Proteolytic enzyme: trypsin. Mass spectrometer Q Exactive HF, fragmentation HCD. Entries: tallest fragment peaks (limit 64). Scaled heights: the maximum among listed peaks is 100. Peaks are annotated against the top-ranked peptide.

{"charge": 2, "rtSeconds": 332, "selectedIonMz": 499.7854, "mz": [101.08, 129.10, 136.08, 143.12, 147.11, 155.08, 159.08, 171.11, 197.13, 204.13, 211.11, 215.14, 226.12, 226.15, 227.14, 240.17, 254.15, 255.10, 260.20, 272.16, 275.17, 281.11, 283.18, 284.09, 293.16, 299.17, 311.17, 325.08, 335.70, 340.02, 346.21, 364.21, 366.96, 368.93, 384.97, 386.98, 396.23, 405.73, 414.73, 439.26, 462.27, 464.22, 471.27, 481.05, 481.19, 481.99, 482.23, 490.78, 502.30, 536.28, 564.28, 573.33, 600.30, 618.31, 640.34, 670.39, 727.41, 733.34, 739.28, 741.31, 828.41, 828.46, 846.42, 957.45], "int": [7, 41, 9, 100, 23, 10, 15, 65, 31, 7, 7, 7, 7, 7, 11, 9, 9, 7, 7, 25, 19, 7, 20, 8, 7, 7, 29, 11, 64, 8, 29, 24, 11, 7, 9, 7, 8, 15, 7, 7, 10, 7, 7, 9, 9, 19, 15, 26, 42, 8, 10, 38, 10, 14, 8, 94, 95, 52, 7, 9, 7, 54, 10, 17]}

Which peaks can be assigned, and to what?
147.11 -> y1 +K | 275.17 -> y3 +GA | 346.21 -> y4 +A | 502.30 -> y6 +GV | 573.33 -> y7 +A | 670.39 -> y8 +P | 335.70 -> y8(2+) | 727.41 -> y9 +G | 364.21 -> y9(2+) | 828.46 -> y10 +T | 414.73 -> y10(2+) | 471.27 -> y11(2+) +L | 171.11 -> b2 +GL | 272.16 -> b3 +T | 129.10 -> y1-18 | 405.73 -> y10-18(2+) | 462.27 -> y11-18(2+) | 254.15 -> b3-18 | 311.17 -> b4-18 | 536.28 -> b7-18 | 143.12 -> a2 | 490.78 -> p-18(2+) | 155.08 -> int(GP) | 159.08 -> int(TG) | 197.13 -> int(LT-18) | 215.14 -> int(LT) | 226.12 -> int(GPA) | 299.17 -> int(AGVA) | 396.23 -> int(PAGVA)

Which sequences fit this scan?
1. GLTGPAGVAGAK, 99%